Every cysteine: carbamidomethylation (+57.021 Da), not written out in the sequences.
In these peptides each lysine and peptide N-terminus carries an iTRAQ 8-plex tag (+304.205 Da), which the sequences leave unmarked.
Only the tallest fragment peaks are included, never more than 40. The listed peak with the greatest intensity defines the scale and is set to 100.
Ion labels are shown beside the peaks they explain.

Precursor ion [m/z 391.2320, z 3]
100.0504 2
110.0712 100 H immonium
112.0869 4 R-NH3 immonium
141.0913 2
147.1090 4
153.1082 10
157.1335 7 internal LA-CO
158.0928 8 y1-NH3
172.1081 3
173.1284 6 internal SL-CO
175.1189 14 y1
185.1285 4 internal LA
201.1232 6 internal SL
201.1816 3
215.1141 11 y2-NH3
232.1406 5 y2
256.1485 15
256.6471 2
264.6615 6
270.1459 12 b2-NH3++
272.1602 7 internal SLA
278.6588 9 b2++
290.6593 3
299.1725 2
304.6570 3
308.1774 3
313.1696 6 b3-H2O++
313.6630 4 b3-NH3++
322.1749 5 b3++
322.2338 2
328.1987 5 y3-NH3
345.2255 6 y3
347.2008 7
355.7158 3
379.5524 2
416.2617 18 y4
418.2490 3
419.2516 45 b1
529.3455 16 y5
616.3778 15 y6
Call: NHSLAIGR (99%)
Modified residues: only the fixed ones
Calculated monoisotopic mass: 1170.6776 Da
Mass error: -2.9 ppm
Intensity explained: 80%
Cleavages seen: 7 of 7
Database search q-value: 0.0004
Neutral mass: 1170.674 Da
Order not shown by the fragments: none

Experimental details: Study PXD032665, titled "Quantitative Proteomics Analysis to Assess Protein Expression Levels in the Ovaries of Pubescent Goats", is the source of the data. Sample from Capra hircus. Experimental condition: strain: Anhui white goat; material: ovary; itraq mix: prepubertal and pubertal ovaries. The proteins underwent trypsin digestion. The data come from Q Exactive HF.